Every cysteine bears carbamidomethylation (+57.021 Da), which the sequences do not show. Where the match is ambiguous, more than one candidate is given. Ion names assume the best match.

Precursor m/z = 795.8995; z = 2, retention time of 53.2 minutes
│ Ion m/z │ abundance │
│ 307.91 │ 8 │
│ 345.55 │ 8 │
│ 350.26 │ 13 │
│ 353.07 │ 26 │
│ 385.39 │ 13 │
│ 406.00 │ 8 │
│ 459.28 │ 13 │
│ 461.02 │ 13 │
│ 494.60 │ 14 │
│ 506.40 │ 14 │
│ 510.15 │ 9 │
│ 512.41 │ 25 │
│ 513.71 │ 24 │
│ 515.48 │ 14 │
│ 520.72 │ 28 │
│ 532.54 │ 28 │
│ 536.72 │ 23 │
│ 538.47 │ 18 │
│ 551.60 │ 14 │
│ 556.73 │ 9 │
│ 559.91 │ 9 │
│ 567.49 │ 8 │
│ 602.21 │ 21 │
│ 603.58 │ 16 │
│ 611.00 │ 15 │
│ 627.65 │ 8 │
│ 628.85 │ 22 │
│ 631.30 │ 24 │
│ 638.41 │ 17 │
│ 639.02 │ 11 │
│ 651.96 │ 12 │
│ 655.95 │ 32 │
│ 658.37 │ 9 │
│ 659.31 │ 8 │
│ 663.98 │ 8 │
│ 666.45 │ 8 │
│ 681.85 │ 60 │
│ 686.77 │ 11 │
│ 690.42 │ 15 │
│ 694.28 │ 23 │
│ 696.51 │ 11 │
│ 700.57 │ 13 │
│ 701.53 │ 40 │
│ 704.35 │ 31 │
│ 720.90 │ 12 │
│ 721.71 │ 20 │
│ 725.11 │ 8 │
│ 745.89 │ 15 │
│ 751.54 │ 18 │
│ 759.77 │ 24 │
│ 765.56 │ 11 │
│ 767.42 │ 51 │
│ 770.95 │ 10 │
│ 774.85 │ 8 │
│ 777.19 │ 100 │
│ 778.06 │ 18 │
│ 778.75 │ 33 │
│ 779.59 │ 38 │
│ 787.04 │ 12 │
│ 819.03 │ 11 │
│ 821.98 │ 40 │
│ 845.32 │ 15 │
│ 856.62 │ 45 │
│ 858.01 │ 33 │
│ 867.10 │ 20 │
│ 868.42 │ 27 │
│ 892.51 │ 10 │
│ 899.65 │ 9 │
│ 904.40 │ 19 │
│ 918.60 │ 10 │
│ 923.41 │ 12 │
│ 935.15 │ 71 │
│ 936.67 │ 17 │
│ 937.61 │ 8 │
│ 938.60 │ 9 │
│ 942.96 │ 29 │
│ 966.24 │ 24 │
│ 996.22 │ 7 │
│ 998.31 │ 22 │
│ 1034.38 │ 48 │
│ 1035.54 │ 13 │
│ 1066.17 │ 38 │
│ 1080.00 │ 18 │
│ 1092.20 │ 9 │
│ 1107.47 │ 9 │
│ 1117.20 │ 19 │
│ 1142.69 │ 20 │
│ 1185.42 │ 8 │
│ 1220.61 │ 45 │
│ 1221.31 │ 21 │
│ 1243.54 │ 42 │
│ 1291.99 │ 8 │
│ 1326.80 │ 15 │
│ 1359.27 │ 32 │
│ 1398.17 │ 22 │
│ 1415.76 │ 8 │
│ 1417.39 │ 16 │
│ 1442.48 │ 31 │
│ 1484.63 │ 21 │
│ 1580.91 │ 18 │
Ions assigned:
mz,ion
602.21,y_5
935.15,y_8
1034.38,y_9
1220.61,y_10
655.95,b_6
770.95,b_7
1359.27,b_12
353.07,b_4-H2O
1035.54,y_9 13C
Top hit: EIGAWVDAFEQLGR
ID confidence: 0.90
Mods: none | Molecular formula: C72H107N19O22 | Calculated mass: 1589.7838 Da | Explained intensity: 15% | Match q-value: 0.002 | Protein match: Hyalurononglucosaminidase (Amuc_0052, B2ULA9) | Location: 494-507 | Observed mass: 1589.784 Da | Order not fixed by the main ion series: E1-A4, A8-F9, E10-L12, G13-R14

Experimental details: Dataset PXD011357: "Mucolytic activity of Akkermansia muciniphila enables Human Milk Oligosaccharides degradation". Organism(s): Akkermansia muciniphila ATCC BAA-835. Sample conditions: strain: Muc T (ATCC BAA-835); material: cells; genotype: wild type; medium: basal medium with 0.5% purified mucin; time: 15 h. Digest: trypsin. The mass spectrometer used was LTQ Orbitrap, with CID as the fragmentation method. MS2 resolution: low (0.5 m/z tolerance).